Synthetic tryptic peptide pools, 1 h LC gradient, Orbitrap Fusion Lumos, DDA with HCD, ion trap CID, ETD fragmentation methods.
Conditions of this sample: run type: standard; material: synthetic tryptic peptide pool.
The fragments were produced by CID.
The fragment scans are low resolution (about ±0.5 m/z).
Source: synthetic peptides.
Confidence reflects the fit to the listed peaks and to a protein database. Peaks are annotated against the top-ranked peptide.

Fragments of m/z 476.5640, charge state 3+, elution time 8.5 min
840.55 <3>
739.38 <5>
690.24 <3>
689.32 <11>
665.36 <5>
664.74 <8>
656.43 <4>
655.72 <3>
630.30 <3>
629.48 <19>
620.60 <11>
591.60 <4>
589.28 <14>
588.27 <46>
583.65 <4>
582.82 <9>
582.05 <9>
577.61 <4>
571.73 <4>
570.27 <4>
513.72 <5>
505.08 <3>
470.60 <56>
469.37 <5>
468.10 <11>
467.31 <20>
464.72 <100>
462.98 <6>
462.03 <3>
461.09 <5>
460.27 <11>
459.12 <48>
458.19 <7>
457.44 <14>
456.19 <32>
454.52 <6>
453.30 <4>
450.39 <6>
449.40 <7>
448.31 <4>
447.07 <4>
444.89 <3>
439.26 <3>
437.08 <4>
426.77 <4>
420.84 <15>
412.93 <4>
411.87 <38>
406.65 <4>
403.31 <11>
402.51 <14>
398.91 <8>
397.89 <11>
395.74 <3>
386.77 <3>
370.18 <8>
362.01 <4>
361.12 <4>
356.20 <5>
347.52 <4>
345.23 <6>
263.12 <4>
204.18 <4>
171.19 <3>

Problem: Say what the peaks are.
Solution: 204.18 y2 +GK, 459.12 y5 +GPT, 588.27 y6 +E, 689.32 y7 +T, 345.23 y7²⁺, 395.74 y8²⁺ +T, 629.48 y12²⁺, 664.74 y13²⁺ +A, 171.19 b2 +VA, 437.08 b4 +EH, 739.38 b7 +SNT, 370.18 b7²⁺, 420.84 b8²⁺ +T, 513.72 b10²⁺ +EG, 570.27 y6-H2O, 411.87 b8-H2O²⁺, 470.60 precursor-H2O³⁺, 460.27 y5+i, 589.28 y6+i, 690.24 y7+i

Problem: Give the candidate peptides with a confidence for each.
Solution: VAEHSNTTEGPTGK
ID confidence: 0.99